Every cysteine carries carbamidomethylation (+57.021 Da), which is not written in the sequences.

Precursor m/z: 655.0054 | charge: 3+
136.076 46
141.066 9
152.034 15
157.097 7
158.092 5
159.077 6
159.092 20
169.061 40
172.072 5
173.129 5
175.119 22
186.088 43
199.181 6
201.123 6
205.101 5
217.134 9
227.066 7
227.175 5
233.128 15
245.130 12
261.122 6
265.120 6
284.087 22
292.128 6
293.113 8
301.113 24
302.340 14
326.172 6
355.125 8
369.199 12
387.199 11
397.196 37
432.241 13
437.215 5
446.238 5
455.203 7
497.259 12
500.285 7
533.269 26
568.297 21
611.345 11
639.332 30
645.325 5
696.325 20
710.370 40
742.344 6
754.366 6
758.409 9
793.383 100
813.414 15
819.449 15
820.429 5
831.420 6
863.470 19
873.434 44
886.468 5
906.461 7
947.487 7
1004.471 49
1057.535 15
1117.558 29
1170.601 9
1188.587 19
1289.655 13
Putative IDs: {"VKEPLDMPFLPYSEAAR": "90%"}
Elemental formula: C90H139N21O26S
Theoretical neutral mass: 1961.9921 Da
Mass error: +1.2 ppm
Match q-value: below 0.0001
Measured neutral mass: 1961.994 Da
Ions assigned:
136.076 46 immonium Y
141.066 9 unassigned
152.034 15 unassigned
157.097 7 unassigned
158.092 5 y1-17
159.077 6 unassigned
159.092 20 unassigned
169.061 40 unassigned
172.072 5 unassigned
173.129 5 unassigned
175.119 22 y1
186.088 43 unassigned
199.181 6 unassigned
201.123 6 unassigned
205.101 5 unassigned
217.134 9 unassigned
227.066 7 unassigned
227.175 5 unassigned
233.128 15 unassigned
245.130 12 unassigned
261.122 6 unassigned
265.120 6 unassigned
284.087 22 unassigned
292.128 6 unassigned
293.113 8 unassigned
301.113 24 unassigned
302.340 14 unassigned
326.172 6 internal PLD
355.125 8 unassigned
369.199 12 unassigned
387.199 11 unassigned
397.196 37 y7(2+)
432.241 13 unassigned
437.215 5 unassigned
446.238 5 y4
455.203 7 unassigned
497.259 12 unassigned
500.285 7 unassigned
533.269 26 y5
568.297 21 unassigned
611.345 11 unassigned
639.332 30 unassigned
645.325 5 unassigned
696.325 20 y6
710.370 40 unassigned
742.344 6 unassigned
754.366 6 unassigned
758.409 9 unassigned
793.383 100 y7
813.414 15 b7
819.449 15 unassigned
820.429 5 unassigned
831.420 6 unassigned
863.470 19 unassigned
873.434 44 unassigned
886.468 5 unassigned
906.461 7 y8
947.487 7 unassigned
1004.471 49 unassigned
1057.535 15 b9
1117.558 29 unassigned
1170.601 9 b10
1188.587 19 unassigned
1289.655 13 unassigned
Apparently also in the isolation window: GQDAGGWTALMYAAAQGHR [z=3] - b2 186.09, b3 301.11, y3 369.20, y4 497.26, y5 568.30, y6 639.33, y7 710.37, y8 873.43, y9 1004.47, y10 1117.56, y11 1188.59

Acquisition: Species of origin: Giardia duodenalis assemblage B. Recorded for this sample: strain: WBC6; material: trophozoites; genotype: wild type (untransfected); medium: modified TYI-S-33. The digestion used trypsin. MS/MS on Q Exactive HF, fragmentation by HCD.